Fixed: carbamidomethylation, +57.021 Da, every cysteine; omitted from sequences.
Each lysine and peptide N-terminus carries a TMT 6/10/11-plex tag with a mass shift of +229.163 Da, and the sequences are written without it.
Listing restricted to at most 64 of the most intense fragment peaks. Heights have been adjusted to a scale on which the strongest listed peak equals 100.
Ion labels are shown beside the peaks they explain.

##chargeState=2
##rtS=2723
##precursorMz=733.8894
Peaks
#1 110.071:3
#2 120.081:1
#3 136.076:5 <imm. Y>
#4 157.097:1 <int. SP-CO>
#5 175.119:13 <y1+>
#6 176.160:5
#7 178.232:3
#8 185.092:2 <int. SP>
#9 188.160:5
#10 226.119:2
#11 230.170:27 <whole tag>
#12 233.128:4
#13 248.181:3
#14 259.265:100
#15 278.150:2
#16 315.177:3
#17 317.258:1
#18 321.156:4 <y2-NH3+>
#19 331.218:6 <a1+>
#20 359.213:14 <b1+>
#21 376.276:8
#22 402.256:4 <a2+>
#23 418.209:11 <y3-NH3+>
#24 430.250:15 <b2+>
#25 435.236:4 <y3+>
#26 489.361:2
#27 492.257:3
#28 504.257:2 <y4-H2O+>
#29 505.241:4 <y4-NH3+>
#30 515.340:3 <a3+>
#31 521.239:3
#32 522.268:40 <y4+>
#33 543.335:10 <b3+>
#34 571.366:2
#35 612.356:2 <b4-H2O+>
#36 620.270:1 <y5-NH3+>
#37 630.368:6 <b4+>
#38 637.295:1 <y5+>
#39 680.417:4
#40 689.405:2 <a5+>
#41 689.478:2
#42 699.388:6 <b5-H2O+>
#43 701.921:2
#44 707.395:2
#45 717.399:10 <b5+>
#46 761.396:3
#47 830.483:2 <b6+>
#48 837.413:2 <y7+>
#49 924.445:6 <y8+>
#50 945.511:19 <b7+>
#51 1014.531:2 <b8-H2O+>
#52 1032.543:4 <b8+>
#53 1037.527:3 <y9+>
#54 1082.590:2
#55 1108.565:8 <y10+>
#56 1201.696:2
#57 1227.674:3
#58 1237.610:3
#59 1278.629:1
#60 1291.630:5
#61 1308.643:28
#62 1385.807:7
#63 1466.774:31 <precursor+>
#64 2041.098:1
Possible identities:
  EAISSIDSPYR - 0.99
Theoretical neutral mass: 1465.7616 Da
Precursor mass error: +1.8 ppm
Intensity explained: 56%
Protein: Trehalose-6-phosphate hydrolase (treA, P39795)
Protein positions: 116-126
Protein's organism: Bacillus subtilis
Observed mass: 1465.764 Da
Residues the ladder does not order: P9-Y10

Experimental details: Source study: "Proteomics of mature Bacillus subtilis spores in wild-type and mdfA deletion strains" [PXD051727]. Taxon: Bacillus subtilis PY79. The sample: strain: PY79; material: mature spores; extract: high pH reversed-phase peptide fraction; fraction: 2. Protein cleavage by trypsin. Mass spectrometer: Orbitrap Fusion.